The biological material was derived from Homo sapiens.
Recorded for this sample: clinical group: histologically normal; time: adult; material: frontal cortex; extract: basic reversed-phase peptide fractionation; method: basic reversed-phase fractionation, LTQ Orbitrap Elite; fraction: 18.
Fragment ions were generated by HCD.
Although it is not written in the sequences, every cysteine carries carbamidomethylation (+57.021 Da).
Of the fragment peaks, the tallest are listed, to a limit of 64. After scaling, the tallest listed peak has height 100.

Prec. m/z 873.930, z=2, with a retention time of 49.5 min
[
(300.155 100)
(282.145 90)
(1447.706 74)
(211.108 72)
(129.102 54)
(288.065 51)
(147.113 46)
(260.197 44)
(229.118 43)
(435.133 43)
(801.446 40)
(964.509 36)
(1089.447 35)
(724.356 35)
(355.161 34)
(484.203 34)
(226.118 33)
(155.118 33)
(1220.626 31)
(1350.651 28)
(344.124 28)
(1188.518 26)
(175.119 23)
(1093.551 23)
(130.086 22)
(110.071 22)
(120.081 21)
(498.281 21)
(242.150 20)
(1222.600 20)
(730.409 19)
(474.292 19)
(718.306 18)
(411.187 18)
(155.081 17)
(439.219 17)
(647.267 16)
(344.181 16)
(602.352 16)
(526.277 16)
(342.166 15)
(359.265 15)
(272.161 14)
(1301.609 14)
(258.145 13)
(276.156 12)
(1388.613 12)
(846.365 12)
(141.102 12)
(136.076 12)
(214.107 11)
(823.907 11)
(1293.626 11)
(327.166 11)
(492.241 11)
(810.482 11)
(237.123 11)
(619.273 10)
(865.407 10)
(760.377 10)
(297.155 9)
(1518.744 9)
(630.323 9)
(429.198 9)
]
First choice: (carb)-GKAPGAEEYAQQDVLK
Confidence in the match: probable, 90%
Other possibilities: -
Modified residues: carbamylation on the N-terminus | Formula: C75H119N21O27 | Theoretical neutral mass: 1745.8584 Da | Bond coverage: 14 of 15 | Protein's organism: Homo sapiens | Precursor neutral mass: 1745.845 Da | Order taken from the database: G1-K2
Assignments:
[
(300.155 100) <?>
(282.145 90) <?>
(1447.706 74) <y13>
(211.108 72) <?>
(129.102 54) <y1-H2O>
(288.065 51) <?>
(147.113 46) <y1>
(260.197 44) <y2>
(229.118 43) <?>
(435.133 43) <?>
(801.446 40) <y7>
(964.509 36) <y8>
(1089.447 35) <?>
(724.356 35) <y13^2+>
(355.161 34) <int. PGAE>
(484.203 34) <int. PGAEE>
(226.118 33) <int. APG>
(155.118 33) <?>
(1220.626 31) <?>
(1350.651 28) <y12>
(344.124 28) <?>
(1188.518 26) <?>
(175.119 23) <?>
(1093.551 23) <y9>
(130.086 22) <y1-NH3>
(110.071 22) <?>
(120.081 21) <?>
(498.281 21) <?>
(242.150 20) <?>
(1222.600 20) <y10>
(730.409 19) <y6>
(474.292 19) <y4>
(718.306 18) <?>
(411.187 18) <?>
(155.081 17) <?>
(439.219 17) <?>
(647.267 16) <int. PGAEEY>
(344.181 16) <?>
(602.352 16) <y5>
(526.277 16) <?>
(342.166 15) <?>
(359.265 15) <y3>
(272.161 14) <?>
(1301.609 14) <?>
(258.145 13) <?>
(276.156 12) <?>
(1388.613 12) <b13>
(846.365 12) <?>
(141.102 12) <?>
(136.076 12) <immonium Y>
(214.107 11) <?>
(823.907 11) <?>
(1293.626 11) <y11>
(327.166 11) <?>
(492.241 11) <?>
(810.482 11) <?>
(237.123 11) <?>
(619.273 10) <?>
(865.407 10) <?>
(760.377 10) <?>
(297.155 9) <int. APGA>
(1518.744 9) <y14>
(630.323 9) <?>
(429.198 9) <?>
]